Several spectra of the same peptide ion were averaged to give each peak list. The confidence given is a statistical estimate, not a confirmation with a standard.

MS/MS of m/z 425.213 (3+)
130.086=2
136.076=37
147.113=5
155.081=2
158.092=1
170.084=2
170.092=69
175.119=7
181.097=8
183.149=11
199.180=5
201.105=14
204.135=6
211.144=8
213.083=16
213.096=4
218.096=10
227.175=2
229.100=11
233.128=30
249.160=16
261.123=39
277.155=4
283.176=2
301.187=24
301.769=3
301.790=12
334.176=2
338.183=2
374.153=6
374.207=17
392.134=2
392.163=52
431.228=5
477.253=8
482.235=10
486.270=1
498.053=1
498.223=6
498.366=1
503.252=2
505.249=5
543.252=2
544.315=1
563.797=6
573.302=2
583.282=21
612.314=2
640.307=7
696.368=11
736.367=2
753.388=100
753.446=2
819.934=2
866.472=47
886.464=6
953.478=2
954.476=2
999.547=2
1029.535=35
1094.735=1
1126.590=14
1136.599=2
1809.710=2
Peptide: M(ox)PYIGLTGSYR (99%)
Modifications: oxidation on M1
Chemical formula: C57H88N14O17S
Monoisotopic mass: 1272.6173 Da
Backbone bonds with an ion: 9 of 10
Organism: Escherichia coli
Order taken from the database: G8-S9
Identified fragments:
753.39 → y7
866.47 → y8
136.08 → immonium Y
1029.54 → y9
583.28 → y5
374.21 → internal-PYI
1126.59 → y10
696.37 → y6
482.24 → y4
181.10 → b2-CH4SO
175.12 → y1
563.80 → y10++
431.23 → internal-PYIG
338.18 → y2
334.18 → internal-YIG
736.37 → y7-NH3
158.09 → y1-NH3
544.32 → internal-PYIGL

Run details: The specimen is from Escherichia coli. The method of fragmentation was HCD.